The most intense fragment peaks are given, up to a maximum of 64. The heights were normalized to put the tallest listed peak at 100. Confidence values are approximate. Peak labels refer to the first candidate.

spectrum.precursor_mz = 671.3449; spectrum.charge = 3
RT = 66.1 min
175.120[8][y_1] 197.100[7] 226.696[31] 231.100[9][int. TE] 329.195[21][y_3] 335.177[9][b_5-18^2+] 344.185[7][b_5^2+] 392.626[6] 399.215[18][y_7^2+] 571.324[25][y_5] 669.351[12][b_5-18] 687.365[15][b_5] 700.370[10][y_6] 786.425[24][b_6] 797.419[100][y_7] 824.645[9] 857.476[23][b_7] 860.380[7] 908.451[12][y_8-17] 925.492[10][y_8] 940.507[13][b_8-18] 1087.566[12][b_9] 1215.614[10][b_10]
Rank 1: RW(ox)QLSVATEQPELEGPR, likely, 70%

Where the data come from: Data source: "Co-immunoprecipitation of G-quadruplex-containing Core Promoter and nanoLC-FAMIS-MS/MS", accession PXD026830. Species sampled: Homo sapiens. Conditions of this sample: strain: HEK293T; material: nuclear extract; extract: pull-down with biotinylated G4-containing core promoter DNA; treatment: TMPyP4; dose: 20 µM. Protein cleavage by trypsin. These are HCD spectra acquired on Orbitrap Exploris 480.